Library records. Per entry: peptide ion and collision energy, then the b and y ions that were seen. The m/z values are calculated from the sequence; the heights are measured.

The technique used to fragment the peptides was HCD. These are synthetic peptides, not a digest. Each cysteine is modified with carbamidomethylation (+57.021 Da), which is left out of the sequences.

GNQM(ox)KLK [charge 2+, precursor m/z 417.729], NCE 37
147.113|100 <y1>;
172.072|41 <b2>;
260.197|50 <y2>;
268.167|2 <y4++>;
300.130|14 <b3>;
332.197|2 <y5++>;
388.292|20 <y3>;
389.218|12 <y6++>;
447.166|6 <b4>;
535.327|15 <y4>;
663.386|9 <y5>;
688.345|2 <b6>

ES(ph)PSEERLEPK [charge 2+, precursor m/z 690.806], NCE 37
147.113|18 <y1>;
244.166|100 <y2>;
297.048|2 <b2>;
373.208|1 <y3>;
486.292|1 <y4>;
494.259|1 <y8++>;
542.785|13 <y9++>;
642.393|4 <y5>;
771.436|11 <y6>;
900.479|10 <y7>;
987.511|24 <y8>;
1084.563|7 <y9>

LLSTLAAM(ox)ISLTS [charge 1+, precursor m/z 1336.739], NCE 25
415.255|6 <b4>;
520.298|5 <y5>;
528.339|12 <b5>;
599.376|20 <b6>;
667.333|24 <y6>;
670.413|38 <b7>;
738.370|15 <y7>;
809.407|9 <y8>;
817.449|95 <b8>;
922.491|8 <y9>;
930.533|100 <b9>;
1017.565|55 <b10>;
1023.539|6 <y10>;
1110.571|5 <y11>;
1130.649|24 <b11>;
1231.697|39 <b12>

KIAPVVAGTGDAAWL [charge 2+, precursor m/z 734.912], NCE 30
132.102|3 <y1>;
242.186|3 <b2>;
313.223|22 <b3>;
318.181|74 <y2>;
389.218|3 <y3>;
410.276|2 <b4>;
419.263|2 <b9++>;
505.287|12 <b11++>;
509.345|12 <b5>;
540.806|12 <b12++>;
576.325|5 <b13++>;
608.413|23 <b6>;
669.364|5 <b14++>;
679.450|15 <b7>;
736.472|5 <b8>;
790.373|2 <y8>;
837.519|6 <b9>;
861.410|3 <y9>;
894.541|2 <b10>;
1009.568|13 <b11>;
1080.605|19 <b12>;
1151.642|100 <b13>;
1156.600|1 <y12>;
1337.721|1 <b14>

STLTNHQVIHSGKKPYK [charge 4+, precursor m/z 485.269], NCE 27
147.113|5 <y1>;
189.087|20 <b2>;
404.240|2 <y7++>;
407.229|3 <y3>;
472.769|6 <y8++>;
474.605|2 <y12+++>;
512.620|6 <y13+++>;
529.311|2 <y9++>;
543.634|2 <b15+++>;
546.302|32 <y14+++>;
578.846|4 <y10++>;
583.997|100 <y15+++>;
597.988|2 <b16+++>;
617.679|18 <y16+++>;
642.875|4 <y11++>;
711.404|5 <y12++>;
768.426|4 <y13++>;
807.472|4 <y7>;
818.950|3 <y14++>

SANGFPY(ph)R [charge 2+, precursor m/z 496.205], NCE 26
159.076|16 <b2>;
175.119|3 <y1>;
273.119|2 <b3>;
330.141|7 <b4>;
331.639|2 <y4++>;
417.171|6 <y6++>;
418.149|2 <y2>;
477.209|2 <b5>;
515.201|100 <y3>;
662.270|16 <y4>;
719.291|30 <y5>;
833.334|20 <y6>;
904.371|1 <y7>

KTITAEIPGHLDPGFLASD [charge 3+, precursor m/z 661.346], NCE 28
134.045|7 <y1>;
221.077|40 <y2>;
292.114|6 <y3>;
405.198|2 <y4>;
515.319|2 <b5>;
524.793|2 <b10++>;
581.335|2 <b11++>;
638.848|15 <b12++>;
644.361|3 <b6>;
706.341|1 <y7>;
715.886|26 <b14++>;
757.445|8 <b7>;
789.420|100 <b15++>;
845.962|52 <b16++>;
881.480|34 <b17++>;
924.996|2 <b18++>;
1161.663|2 <b11>;
1276.690|5 <b12>

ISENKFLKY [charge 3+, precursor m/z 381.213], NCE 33
182.081|100 <y1>;
201.123|7 <b2>;
310.176|92 <y2>;
406.737|9 <y6++>;
423.260|21 <y3>;
471.258|4 <y7++>;
514.774|18 <y8++>;
570.329|20 <y4>;
572.304|6 <b5>;
698.424|15 <y5>;
719.372|44 <b6>;
812.466|21 <y6>;
941.509|3 <y7>